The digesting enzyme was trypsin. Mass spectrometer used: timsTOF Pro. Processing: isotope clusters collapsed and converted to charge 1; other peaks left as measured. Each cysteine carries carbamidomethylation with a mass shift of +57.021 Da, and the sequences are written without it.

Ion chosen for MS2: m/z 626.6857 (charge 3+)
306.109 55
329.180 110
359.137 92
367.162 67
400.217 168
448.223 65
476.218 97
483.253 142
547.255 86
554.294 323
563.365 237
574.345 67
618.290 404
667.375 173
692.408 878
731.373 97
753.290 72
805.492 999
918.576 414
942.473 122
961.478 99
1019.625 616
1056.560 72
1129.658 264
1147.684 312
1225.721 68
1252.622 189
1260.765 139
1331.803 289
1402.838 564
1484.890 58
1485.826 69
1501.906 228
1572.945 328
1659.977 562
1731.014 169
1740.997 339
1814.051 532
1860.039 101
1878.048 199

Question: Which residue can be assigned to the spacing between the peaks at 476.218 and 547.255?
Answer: For a gap of 71.037, the match is alanine (A), with residue mass 71.037.

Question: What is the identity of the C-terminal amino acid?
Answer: R (arginine).

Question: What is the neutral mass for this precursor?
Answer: 1877.035 Da; that is (m/z − 1.00728) times 3.

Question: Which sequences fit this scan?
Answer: M[Oxidation]ASAVAAIQTLLEFLKR
Chance of being right: 0.99

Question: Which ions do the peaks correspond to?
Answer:
* 805.492 = y6
* 692.408 = y5
* 1019.625 = y8
* 1402.838 = y12
* 1659.977 = y15
* 918.576 = y7
* 618.290 = b7
* 1572.945 = y14
* 554.294 = b7-64
* 1147.684 = y9
* 1331.803 = y11
* 563.365 = y4
* 1501.906 = y13
* 1878.048 = precursor
* 667.375 = b8-64
* 1731.014 = y16
* 483.253 = b6-64
* 1260.765 = y10
* 942.473 = b10-18
* 329.180 = internal ASAV
* 731.373 = b8
* 476.218 = b5
* 359.137 = b4-18
* 547.255 = b6
* 574.345 = y9^2+
* 448.223 = a5
* 1484.890 = y13-17
* 306.109 = b3